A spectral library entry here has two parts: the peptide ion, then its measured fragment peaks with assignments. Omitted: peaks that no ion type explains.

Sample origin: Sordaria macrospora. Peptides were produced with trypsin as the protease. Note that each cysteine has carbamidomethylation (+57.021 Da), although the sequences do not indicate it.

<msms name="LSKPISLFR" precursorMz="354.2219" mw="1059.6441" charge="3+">
<peaks>
  <ion peak_mz="84.081" i="122" ion="imm(K-NH3)"/>
  <ion peak_mz="86.097" i="1000" ion="imm(L/I)"/>
  <ion peak_mz="120.081" i="62" ion="imm(F)"/>
  <ion peak_mz="158.092" i="24" ion="y1-NH3"/>
  <ion peak_mz="173.128" i="77" ion="a2"/>
  <ion peak_mz="175.119" i="139" ion="y1"/>
  <ion peak_mz="183.149" i="196" ion="int PI-CO"/>
  <ion peak_mz="198.125" i="80" ion="int SK-H2O"/>
  <ion peak_mz="201.123" i="38" ion="b2"/>
  <ion peak_mz="211.144" i="35" ion="int PI"/>
  <ion peak_mz="216.134" i="144" ion="int SK"/>
  <ion peak_mz="218.138" i="10" ion="y3 2+"/>
  <ion peak_mz="298.176" i="26" ion="int PIS"/>
  <ion peak_mz="305.161" i="66" ion="y2-NH3"/>
  <ion peak_mz="322.186" i="213" ion="y2"/>
  <ion peak_mz="366.725" i="60" ion="y6 2+"/>
  <ion peak_mz="408.261" i="18" ion="b4-H2O"/>
  <ion peak_mz="435.274" i="146" ion="y3"/>
  <ion peak_mz="504.292" i="14" ion="y4-H2O"/>
  <ion peak_mz="522.303" i="442" ion="y4"/>
  <ion peak_mz="635.388" i="117" ion="y5"/>
  <ion peak_mz="732.440" i="980" ion="y6"/>
</peaks>
</msms>
Confidence in the match: very strong, 99%